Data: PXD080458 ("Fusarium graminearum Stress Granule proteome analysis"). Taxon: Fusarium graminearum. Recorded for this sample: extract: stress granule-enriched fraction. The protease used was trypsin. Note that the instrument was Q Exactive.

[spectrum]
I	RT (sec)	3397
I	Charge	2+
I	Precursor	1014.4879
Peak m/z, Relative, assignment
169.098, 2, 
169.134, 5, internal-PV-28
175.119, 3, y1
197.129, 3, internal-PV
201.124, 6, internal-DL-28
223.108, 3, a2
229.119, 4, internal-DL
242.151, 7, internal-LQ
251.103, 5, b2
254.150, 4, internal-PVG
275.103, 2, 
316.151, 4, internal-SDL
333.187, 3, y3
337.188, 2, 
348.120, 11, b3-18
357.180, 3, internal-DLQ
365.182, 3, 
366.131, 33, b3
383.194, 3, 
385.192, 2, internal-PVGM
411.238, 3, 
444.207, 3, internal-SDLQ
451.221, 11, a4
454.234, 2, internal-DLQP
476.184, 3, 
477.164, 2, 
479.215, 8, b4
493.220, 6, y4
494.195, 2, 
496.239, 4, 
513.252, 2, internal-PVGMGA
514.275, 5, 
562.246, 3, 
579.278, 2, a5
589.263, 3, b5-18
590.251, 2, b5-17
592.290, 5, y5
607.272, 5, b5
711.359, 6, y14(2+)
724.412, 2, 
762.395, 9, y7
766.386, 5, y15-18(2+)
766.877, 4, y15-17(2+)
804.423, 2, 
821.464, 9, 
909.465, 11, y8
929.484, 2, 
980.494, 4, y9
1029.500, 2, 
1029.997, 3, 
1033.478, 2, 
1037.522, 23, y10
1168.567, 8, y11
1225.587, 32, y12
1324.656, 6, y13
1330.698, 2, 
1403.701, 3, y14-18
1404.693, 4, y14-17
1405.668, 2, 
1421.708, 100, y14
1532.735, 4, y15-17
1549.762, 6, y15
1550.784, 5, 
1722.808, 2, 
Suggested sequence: YSDLQPVGMGAFGLVC(cam)SAR
Conf.: 0.99
PTMs: carbamidomethylation on C16
Molecular formula: C88H138N24O27S2
Mass error: +0.4 ppm
Explained intensity: 85%
Cleavages seen: 15 of 18
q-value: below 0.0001
From protein: Mitogen-activated protein kinase HOG1 (HOG1, P0C431)
Organism: Gibberella zeae
Measured neutral mass: 2026.961 Da
Residues whose order the peaks leave open: Y1-S2, G13-L14, S17-A18